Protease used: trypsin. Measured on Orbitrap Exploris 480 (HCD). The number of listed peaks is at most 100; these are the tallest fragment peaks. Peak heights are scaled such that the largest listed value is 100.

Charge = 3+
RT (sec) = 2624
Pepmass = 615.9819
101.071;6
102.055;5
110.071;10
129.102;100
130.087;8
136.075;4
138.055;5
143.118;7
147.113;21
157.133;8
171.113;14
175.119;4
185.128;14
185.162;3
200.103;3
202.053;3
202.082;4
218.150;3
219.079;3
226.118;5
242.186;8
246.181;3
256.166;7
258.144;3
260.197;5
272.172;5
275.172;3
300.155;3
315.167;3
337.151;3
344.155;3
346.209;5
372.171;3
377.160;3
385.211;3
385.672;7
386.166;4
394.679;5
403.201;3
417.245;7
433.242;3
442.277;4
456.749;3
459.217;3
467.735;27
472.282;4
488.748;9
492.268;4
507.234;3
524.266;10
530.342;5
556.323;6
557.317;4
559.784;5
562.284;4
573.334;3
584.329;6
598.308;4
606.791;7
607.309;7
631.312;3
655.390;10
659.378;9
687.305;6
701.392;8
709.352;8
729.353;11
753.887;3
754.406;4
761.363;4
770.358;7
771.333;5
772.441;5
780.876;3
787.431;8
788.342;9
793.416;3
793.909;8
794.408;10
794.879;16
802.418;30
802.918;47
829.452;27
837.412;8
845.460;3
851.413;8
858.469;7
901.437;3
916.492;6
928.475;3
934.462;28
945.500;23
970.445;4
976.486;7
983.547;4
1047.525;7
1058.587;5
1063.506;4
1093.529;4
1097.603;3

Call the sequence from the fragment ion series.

The precursor ion at m/z 615.9819 carries charge 3+, so its neutral mass is 1844.924 Da.

The y ions, taken from the C-terminus, build up from water plus a proton (19.018):
y1 147.113: +128.095 = K
y2 275.172: +128.059 = Q
y3 346.209: +71.037 = A
y4 417.245: +71.036 = A
y6 659.378: +242.133 = a gap (could be E + L/I, or K + N, in either order)
y7 787.431: +128.053 = Q
y8 858.469: +71.038 = A
y9 945.500: +87.031 = S
y10 1058.587: +113.087 = L/I
The gap from the last y ion to the whole peptide (MH+) is 787.34, which corresponds to a stretch that the mass alone does not identify

b series, reading in from the N-terminus, initial value a proton (1.007):
b? 459.217: +458.210 = a stretch that the mass alone does not identify
b? 687.305: +228.088 = a gap (could be M + P, or N + N, in either order)
b? 901.437: +214.132 = a gap (could be L/I + T, in either order)

The complement of y 1058.587 lies 101.05 from b 687.305: T

The steps fix [458.210 Da][228.088 Da]TLSAQ[242.133 Da]AAQK, where a mass stands for residues that they leave open. I and L are not distinguished.

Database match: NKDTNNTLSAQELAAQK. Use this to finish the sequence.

NKDT accounts for the 458.210 gap (calc. 458.213).
NN accounts for the 228.088 gap (calc. 228.086).
EL accounts for the 242.133 gap (calc. 242.127).
Calculated mass 1844.923 Da; observed 1844.924 Da.

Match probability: 99%
Explained peaks: imm(Q) at 101.071; imm(E) at 102.055; y1-H2O at 129.102; y1-NH3 at 130.087; y1 at 147.113; b2-NH3 at 226.118; y2-NH3 at 258.144; y2 at 275.172; b6²⁺ at 344.155; y3 at 346.209; y7-H2O²⁺ at 385.211; b7-H2O²⁺ at 385.672; b7-NH3²⁺ at 386.166; b7²⁺ at 394.679; y4 at 417.245; b4 at 459.217; y6 at 659.378; b6 at 687.305; b7-NH3 at 771.333; y7 at 787.431; y8 at 858.469; b8 at 901.437; y9-NH3 at 928.475; y9 at 945.500; y10 at 1058.587
Looks chimeric with: LAAM[Oxidation]GAQNAQLK/2 at m/z 616.33, with b2 at 185.128; b3 at 256.166; y2 at 260.197; b4 at 403.201; y5 at 573.334; y6 at 701.392; y8 at 829.452; y9 at 976.486; y10 at 1047.525